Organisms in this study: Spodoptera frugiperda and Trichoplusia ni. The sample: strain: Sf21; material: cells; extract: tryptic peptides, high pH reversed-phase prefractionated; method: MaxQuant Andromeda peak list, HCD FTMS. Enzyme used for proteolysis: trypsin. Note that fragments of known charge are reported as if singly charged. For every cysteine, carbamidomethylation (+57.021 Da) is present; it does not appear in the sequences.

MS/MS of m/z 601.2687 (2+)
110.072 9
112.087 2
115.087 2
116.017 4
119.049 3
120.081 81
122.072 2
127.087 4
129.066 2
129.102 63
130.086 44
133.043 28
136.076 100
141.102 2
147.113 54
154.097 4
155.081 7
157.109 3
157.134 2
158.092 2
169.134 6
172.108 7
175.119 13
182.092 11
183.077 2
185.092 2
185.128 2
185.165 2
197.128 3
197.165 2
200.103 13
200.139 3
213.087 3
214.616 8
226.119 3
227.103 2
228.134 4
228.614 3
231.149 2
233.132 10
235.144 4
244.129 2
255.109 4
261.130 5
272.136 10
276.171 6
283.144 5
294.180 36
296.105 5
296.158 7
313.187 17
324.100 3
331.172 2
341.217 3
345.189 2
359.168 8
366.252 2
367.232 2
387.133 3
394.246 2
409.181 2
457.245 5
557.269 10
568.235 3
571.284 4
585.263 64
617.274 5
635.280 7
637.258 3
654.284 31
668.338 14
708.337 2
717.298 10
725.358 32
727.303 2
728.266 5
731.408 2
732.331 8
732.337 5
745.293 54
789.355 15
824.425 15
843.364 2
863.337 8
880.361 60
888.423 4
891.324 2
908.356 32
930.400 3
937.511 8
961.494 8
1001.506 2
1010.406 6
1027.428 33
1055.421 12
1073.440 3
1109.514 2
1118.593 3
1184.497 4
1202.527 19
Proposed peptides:
#1 RDSPECYFK, 99%
Mods: only the fixed ones
Chemical formula: C52H76N14O17S
Calculated monoisotopic mass: 1200.5234 Da
Mass error: -0.4 ppm
Intensity explained: 65%
Cleavages seen: 7 of 8
Neutral mass: 1200.523 Da
Ions assigned: 147.113 -> y1, 294.180 -> y2, 457.245 -> y3, 617.274 -> y4, 843.364 -> y6, 930.400 -> y7, 272.136 -> b2, 359.168 -> b3, 228.614 -> b4++, 585.263 -> b5, 745.293 -> b6, 908.356 -> b7, 1055.421 -> b8, 129.102 -> y1-H2O, 130.086 -> y1-NH3, 276.171 -> y2-H2O, 1027.428 -> y8-H2O, 255.109 -> b2-NH3, 568.235 -> b5-NH3, 728.266 -> b6-NH3, 891.324 -> b7-NH3, 331.172 -> a3, 557.269 -> a5, 717.298 -> a6, 880.361 -> a7, 185.092 -> internal SP, 227.103 -> internal PE, 296.105 -> internal CY-CO, 324.100 -> internal CY, 387.133 -> internal PEC, 112.087 -> imm. R-NH3, 120.081 -> imm. F, 133.043 -> imm. C(cam), 136.076 -> imm. Y